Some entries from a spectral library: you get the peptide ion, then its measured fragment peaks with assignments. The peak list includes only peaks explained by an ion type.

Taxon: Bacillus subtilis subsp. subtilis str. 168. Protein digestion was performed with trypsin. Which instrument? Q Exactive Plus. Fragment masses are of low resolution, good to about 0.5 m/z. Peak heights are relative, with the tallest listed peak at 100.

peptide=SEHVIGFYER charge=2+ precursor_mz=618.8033
784.45   100.0 y6
671.41   79.1 y5
511.00   69.2 y8^2+
453.17   35.1 b4
883.49   34.9 y7
785.53   32.2 y6 isotope
354.20   30.4 b3
566.29   26.9 b5
672.48   21.4 y5 isotope
336.21   16.0 b3-18
884.62   11.3 y7 isotope
467.29   9.2 y3
425.17   8.6 a4
770.35   6.0 b7
567.34   5.6 b5 isotope
454.33   4.3 b4 isotope
355.22   4.3 b3 isotope
1020.65   3.7 y8
548.30   3.2 b5-18
1021.61   2.2 y8 isotope
1062.48   2.1 b9
771.41   1.2 b7 isotope
Confidence: high, 99%

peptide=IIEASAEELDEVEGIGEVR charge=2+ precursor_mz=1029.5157
1598.62   100.0 b15
460.35   58.4 y4
1599.67   51.2 b15 isotope
630.41   46.2 y6
759.51   43.1 y7
1428.51   37.5 b13
1299.60   33.3 b12
1102.52   24.9 y10
1883.81   22.3 b18
858.58   19.5 y8
1200.47   17.4 b11
1655.58   15.4 b16
956.32   14.5 b9
1485.39   13.2 b14
1344.53   11.2 y12
987.51   10.7 y9
843.31   10.6 b8
573.39   9.7 y5
1580.49   9.4 b15-18
1215.56   9.0 y11
1103.59   8.8 y10 isotope
1071.27   8.6 b10
1784.58   8.4 b17
938.41   8.1 b9-18
1486.52   8.1 b14 isotope
461.31   8.0 y4 isotope
1656.67   7.6 b16 isotope
1300.72   7.5 b12 isotope
631.47   7.3 y6 isotope
1429.62   7.0 b13 isotope
1884.95   7.0 b18 isotope
403.37   6.7 y3
714.23   5.7 b7
1581.51   5.6 b15-18 isotope
1281.54   5.6 b12-18
1410.46   5.2 b13-18
957.17   4.9 b9 isotope
760.60   4.1 y7 isotope
916.59   4.0 y17^2+
1201.43   3.9 b11 isotope
988.46   3.5 y9 isotope
741.34   3.4 y7-18
844.33   3.3 b8 isotope
1411.63   3.2 b13-18 isotope
1216.55   2.9 y11 isotope
Confidence: high, 99%

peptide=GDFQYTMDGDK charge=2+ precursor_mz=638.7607
829.36   100.0 y7
666.29   59.8 y6
552.86   35.7 y9^2+
565.23   22.5 y5
957.47   21.5 y8
611.31   20.9 b5
434.25   16.9 y4
830.43   15.4 y7 isotope
319.21   15.1 y3
430.18   14.5 b4-18
593.13   11.8 b5-18
811.39   11.1 y7-18
958.44   9.5 b8
448.17   9.3 b4
667.37   9.2 y6 isotope
712.28   8.0 b6
825.34   7.7 b7-18
415.34   6.4 y7^2+
566.19   6.1 y5 isotope
843.31   5.4 b7
479.27   4.1 y8^2+
302.11   3.7 b3-18
844.25   3.1 b7 isotope
959.29   3.0 b8 isotope
939.37   2.0 y8-18
Confidence: high, 99%

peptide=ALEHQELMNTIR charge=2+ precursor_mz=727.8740
1004.60   100.0 y8
876.54   96.6 y7
571.37   69.4 y9^2+
634.43   58.6 y5
747.47   46.2 y6
1005.66   45.4 y8 isotope
877.57   45.0 y7 isotope
503.35   33.9 y4
635.57   28.3 y5 isotope
579.33   28.1 b5
987.62   24.8 y8-17
1141.61   21.0 y9
821.46   19.8 b7
952.45   18.3 b8
692.47   14.8 y11^2+
451.24   14.7 b4
748.54   13.3 y6 isotope
986.58   12.7 y8-18
1142.57   12.0 y9 isotope
690.30   11.0 b6-18
389.29   11.0 y3
1066.41   9.2 b9
859.57   8.5 y7-17
953.56   6.8 b8 isotope
1280.60   6.5 b11
504.34   6.4 y4 isotope
1263.71   4.9 b11-17
423.29   4.6 a4
1167.45   4.5 b10
1270.74   4.4 y10
934.36   4.4 b8-18
1281.44   4.0 b11 isotope
Confidence: high, 99%

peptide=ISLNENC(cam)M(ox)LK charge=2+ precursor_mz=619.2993
924.48   100.0 y7
519.46   89.7 y8^2+
681.29   72.7 y5
810.41   58.0 y6
567.39   27.7 y4
1124.53   21.4 y9
562.88   21.4 y9^2+
925.56   21.0 y7 isotope
1037.50   20.7 y8
811.37   18.9 y6 isotope
682.35   16.1 y5 isotope
1038.54   12.5 y8 isotope
407.21   10.9 y3
462.79   9.1 y7^2+
428.30   8.6 b4
960.56   7.8 b8-18
296.25   7.3 b3-18
1091.61   6.6 b9
260.25   5.8 y2
201.03   5.4 b2
792.44   5.1 y6-18
Confidence: high, 99%